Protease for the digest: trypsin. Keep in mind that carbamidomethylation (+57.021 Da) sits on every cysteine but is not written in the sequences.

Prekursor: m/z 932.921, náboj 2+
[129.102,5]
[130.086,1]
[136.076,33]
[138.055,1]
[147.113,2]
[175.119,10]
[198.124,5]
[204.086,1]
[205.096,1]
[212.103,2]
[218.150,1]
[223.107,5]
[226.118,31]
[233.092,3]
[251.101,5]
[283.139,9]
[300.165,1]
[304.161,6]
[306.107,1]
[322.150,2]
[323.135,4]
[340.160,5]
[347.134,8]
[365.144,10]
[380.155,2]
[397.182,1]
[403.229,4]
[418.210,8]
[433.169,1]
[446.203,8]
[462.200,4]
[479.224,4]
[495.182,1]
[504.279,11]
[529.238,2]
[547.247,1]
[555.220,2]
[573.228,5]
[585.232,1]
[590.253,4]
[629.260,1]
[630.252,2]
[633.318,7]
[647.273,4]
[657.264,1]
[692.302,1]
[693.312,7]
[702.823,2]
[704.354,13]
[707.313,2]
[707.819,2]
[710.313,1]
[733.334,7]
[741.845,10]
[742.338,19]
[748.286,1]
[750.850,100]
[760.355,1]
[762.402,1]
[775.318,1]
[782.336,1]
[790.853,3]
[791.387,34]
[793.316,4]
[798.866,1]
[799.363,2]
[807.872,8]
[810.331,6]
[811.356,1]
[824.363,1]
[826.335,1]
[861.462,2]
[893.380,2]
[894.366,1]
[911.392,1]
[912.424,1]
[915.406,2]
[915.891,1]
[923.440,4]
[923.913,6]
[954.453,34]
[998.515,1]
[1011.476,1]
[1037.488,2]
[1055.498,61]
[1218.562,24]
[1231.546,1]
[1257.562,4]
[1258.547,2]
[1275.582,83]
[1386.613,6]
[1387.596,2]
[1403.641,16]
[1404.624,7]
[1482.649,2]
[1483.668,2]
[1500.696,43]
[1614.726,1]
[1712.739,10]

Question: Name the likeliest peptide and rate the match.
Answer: YSNPQGYTYSAETVER
Confidence: 99%

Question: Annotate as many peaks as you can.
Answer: 175.119 [y1], 304.161 [y2], 403.229 [y3], 504.279 [y4], 633.318 [y5], 704.354 [y6], 791.387 [y7], 954.453 [y8], 1055.498 [y9], 1218.562 [y10], 1275.582 [y11], 1403.641 [y12], 1500.696 [y13], 750.850 [y13²⁺], 1614.726 [y14], 807.872 [y14²⁺], 251.101 [b2], 365.144 [b3], 462.200 [b4], 590.253 [b5], 647.273 [b6], 911.392 [b8], 1037.488 [y9-H2O], 1257.562 [y11-H2O], 1258.547 [y11-NH3], 1386.613 [y12-NH3], 693.312 [y12-H2O²⁺], 1483.668 [y13-NH3], 741.845 [y13-H2O²⁺], 742.338 [y13-NH3²⁺], 798.866 [y14-H2O²⁺], 799.363 [y14-NH3²⁺], 233.092 [b2-H2O], 347.134 [b3-H2O], 573.228 [b5-NH3], 629.260 [b6-H2O], 630.252 [b6-NH3], 793.316 [b7-NH3], 893.380 [b8-H2O], 894.366 [b8-NH3], 223.107 [a2], 923.913 [precursor-H2O²⁺], 198.124 [internal-PQ-CO], 212.103 [internal-NP], 226.118 [internal-PQ], 283.139 [internal-PQG], 340.160 [internal-NPQ], 397.182 [internal-NPQG], 446.203 [internal-PQGY], 547.247 [internal-PQGYT], 710.313 [internal-PQGYTY], 136.076 [Imm-Y]

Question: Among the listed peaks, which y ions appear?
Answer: y1, y2, y3, y4, y5, y6, y7, y8, y9, y10, y11, y12, y13 and y14.

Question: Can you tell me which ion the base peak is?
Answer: mz=750.850; ion=y13²⁺; description=the last 13 residues (PQGYTYSAETVER), charge 2+

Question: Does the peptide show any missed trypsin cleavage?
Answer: No site was missed.